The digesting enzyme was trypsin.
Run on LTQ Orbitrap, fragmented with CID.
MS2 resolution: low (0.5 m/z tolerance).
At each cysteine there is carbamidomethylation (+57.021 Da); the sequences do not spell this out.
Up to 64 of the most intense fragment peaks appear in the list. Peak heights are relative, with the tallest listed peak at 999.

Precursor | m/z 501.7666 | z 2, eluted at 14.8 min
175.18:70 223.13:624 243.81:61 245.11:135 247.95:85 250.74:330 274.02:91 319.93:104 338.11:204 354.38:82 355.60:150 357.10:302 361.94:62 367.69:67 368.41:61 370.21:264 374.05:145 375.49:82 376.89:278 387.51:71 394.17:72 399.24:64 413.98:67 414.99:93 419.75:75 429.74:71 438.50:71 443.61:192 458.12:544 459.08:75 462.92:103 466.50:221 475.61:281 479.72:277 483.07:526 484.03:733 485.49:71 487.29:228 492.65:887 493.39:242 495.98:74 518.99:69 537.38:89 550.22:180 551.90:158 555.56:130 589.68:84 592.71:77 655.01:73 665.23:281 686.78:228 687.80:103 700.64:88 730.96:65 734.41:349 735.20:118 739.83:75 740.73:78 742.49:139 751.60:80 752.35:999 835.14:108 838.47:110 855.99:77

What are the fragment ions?
223.13 → a2
250.74 → b2
319.93 → b3-H2O
338.11 → b3
374.05 → y3
376.89 → y6²⁺
458.12 → y7²⁺
483.07 → b4-H2O
492.65 → precursor-H2O²⁺
665.23 → y5
752.35 → y6

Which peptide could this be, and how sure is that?
SYSYKLNK (98%)

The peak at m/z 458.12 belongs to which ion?
Ion y7²⁺ is the peak at m/z 458.12: the last 7 residues (YSYKLNK), charge 2+.